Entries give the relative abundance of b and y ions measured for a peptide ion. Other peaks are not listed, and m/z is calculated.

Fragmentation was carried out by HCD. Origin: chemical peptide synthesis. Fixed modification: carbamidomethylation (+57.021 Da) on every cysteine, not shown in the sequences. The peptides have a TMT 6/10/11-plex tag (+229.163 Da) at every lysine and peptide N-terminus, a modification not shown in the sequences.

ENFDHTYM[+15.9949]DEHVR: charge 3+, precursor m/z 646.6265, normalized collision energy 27
-----
175.119 <257> [y1+]
411.246 <200> [y3+]
436.709 <800> [b5++]
487.232 <1000> [b6++]
533.735 <257> [y8++]
540.289 <343> [y4+]
568.764 <200> [b7++]
602.264 <543> [y9++]
655.316 <171> [y5+]
699.795 <371> [b9++]
735.351 <714> [b4+]
764.317 <200> [b10++]
802.351 <286> [y6+]
832.846 <200> [b11++]
872.410 <200> [b5+]
882.380 <114> [b12++]
965.415 <371> [y7+]
1066.462 <257> [y8+]
-----

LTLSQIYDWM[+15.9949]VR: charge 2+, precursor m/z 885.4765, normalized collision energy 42
-----
175.119 <932> [y1+]
274.187 <295> [y2+]
343.254 <1000> [b1+]
444.302 <977> [b2+]
557.386 <545> [b3+]
607.302 <114> [y4+]
644.418 <477> [b4+]
772.477 <841> [b5+]
885.561 <386> [b6+]
1048.624 <91> [b7+]
1163.651 <386> [b8+]
-----

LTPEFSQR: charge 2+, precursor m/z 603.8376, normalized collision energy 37
-----
175.119 <810> [y1+]
303.178 <80> [y2+]
343.254 <740> [b1+]
382.190 <30> [y6++]
390.210 <90> [y3+]
432.714 <10> [y7++]
444.302 <870> [b2+]
537.278 <610> [y4+]
541.355 <20> [b3+]
666.321 <60> [y5+]
670.397 <1000> [b4+]
763.373 <850> [y6+]
817.466 <350> [b5+]
864.421 <520> [y7+]
904.498 <230> [b6+]
-----

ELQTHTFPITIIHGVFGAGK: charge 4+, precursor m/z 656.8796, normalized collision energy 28
-----
376.276 <56> [y1+]
419.735 <278> [b5++]
433.297 <278> [y2+]
470.258 <611> [b6++]
501.290 <278> [y8++]
504.334 <167> [y3+]
543.793 <389> [b7++]
561.356 <667> [y4+]
587.668 <333> [b13+++]
600.355 <56> [b3+]
606.675 <1000> [b14+++]
639.698 <889> [b15+++]
648.861 <56> [b9++]
664.898 <56> [y11++]
688.721 <444> [b16+++]
699.385 <111> [b10++]
701.403 <111> [b4+]
707.728 <167> [b17+++]
708.424 <833> [y5+]
731.407 <167> [b18+++]
755.927 <167> [b11++]
769.966 <722> [y13++]
807.493 <167> [y6+]
812.469 <278> [b12++]
843.501 <278> [y14++]
864.514 <389> [y7+]
894.024 <167> [y15++]
1001.573 <111> [y8+]
-----

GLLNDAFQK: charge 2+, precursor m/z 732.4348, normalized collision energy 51
-----
287.192 <1000> [b1+]
376.276 <140> [y1+]
400.276 <480> [b2+]
504.334 <50> [y2+]
513.360 <140> [b3+]
627.403 <110> [b4+]
651.403 <20> [y3+]
722.440 <20> [y4+]
742.430 <290> [b5+]
813.467 <20> [b6+]
-----

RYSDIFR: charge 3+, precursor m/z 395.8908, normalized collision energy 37
-----
175.119 <370> [y1+]
193.639 <120> [b1++]
275.171 <30> [b2++]
318.687 <50> [b3++]
322.187 <340> [y2+]
376.200 <1000> [b4++]
386.271 <40> [b1+]
432.742 <50> [b5++]
435.271 <390> [y3+]
506.277 <40> [b6++]
550.298 <140> [y4+]
636.367 <20> [b3+]
637.330 <120> [y5+]
751.394 <60> [b4+]
800.394 <90> [y6+]
-----

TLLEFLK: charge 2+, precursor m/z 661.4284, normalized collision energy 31
-----
331.218 <560> [b1+]
376.276 <810> [y1+]
444.302 <820> [b2+]
489.360 <360> [y2+]
557.386 <680> [b3+]
636.428 <860> [y3+]
686.429 <890> [b4+]
765.471 <1000> [y4+]
833.497 <390> [b5+]
878.555 <750> [y5+]
946.581 <450> [b6+]
991.639 <680> [y6+]
-----